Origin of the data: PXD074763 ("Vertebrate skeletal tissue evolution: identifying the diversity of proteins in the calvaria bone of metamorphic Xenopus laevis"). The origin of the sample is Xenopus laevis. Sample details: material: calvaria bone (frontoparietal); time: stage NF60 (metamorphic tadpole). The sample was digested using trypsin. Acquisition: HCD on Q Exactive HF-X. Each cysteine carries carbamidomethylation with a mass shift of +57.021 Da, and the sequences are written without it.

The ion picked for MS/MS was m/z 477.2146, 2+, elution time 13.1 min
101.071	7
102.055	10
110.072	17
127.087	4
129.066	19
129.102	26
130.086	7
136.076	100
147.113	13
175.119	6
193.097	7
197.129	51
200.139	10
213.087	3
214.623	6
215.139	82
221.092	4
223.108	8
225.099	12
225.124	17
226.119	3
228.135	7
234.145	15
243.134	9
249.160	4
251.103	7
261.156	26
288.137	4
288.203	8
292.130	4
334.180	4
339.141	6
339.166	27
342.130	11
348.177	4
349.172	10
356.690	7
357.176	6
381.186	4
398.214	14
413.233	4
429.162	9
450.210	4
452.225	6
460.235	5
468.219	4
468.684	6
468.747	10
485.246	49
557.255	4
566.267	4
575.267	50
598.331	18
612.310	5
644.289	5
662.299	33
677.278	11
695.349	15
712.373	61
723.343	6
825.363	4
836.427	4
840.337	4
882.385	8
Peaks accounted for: 147.113 y1 | 234.145 y2 | 349.172 y3 | 575.267 y5 | 288.137 y5++ | 662.299 y6 | 825.363 y7 | 882.385 y8 | 129.066 b2 | 292.130 b3 | 129.102 y1-H2O | 130.086 y1-NH3 | 557.255 y5-H2O | 644.289 y6-H2O | 101.071 a2 | 342.130 internal PED | 429.162 internal SPED | 102.055 imm E | 136.076 imm Y
Proposed peptide: AGYSPEDSK, 0.99
Mods: none; Chemical formula: C40H60N10O17; Theoretical neutral mass: 952.4138 Da; Precursor error: +0.9 ppm; Bonds covered: 7 of 8; Precursor neutral mass: 952.415 Da; Cleavage: one end was not made by the enzyme; Order taken from the database: P5-E6